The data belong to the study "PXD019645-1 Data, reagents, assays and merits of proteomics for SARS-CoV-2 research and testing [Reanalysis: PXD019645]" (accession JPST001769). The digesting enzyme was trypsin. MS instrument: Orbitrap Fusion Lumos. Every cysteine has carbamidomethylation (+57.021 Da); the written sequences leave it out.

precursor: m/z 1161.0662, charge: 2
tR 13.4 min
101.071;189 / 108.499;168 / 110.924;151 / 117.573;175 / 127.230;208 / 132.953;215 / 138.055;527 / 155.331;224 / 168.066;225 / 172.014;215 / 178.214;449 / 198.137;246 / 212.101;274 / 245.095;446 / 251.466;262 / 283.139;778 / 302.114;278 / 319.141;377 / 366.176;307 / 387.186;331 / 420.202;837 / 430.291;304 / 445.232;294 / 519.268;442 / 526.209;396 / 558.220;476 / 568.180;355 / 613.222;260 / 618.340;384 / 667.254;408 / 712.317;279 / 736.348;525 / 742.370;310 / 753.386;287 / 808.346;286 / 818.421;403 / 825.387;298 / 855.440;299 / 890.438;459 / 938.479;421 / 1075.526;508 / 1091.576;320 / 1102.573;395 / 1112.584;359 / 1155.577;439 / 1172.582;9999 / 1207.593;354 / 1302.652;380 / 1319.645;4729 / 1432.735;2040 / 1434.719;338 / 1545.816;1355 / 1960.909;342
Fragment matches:
420.202  y4
519.268  y5 +V
618.340  y6 +V
890.438  y9 +GSQ
1075.526  y11 +GQ
1172.582  y12 +P
1319.645  y13 +F
1432.735  y14 +L
1545.816  y15 +L
245.095  b2 +M[Oxidation]P
302.114  b3 +G
366.176  b4-CH4SO
526.209  b5-CH4SO
825.387  b8-CH4SO
938.479  b9-CH4SO
283.139  internal PGQ
101.071  imm(Q)
Proposed peptide: M[Oxidation]PGQCSVLLFPGQGSQVVGMGR
Confidence: fairly high
Molecular formula: C98H161N29O30S3
Calculated monoisotopic mass: 2320.1126 Da
Precursor error: +2.2 ppm
Bond coverage: 11 of 21
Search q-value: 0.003
Measured neutral mass: 2320.118 Da
Order not fixed by the main ion series: M1-P2, Q4-V7, G12-Q13, G14-Q16, G19-R22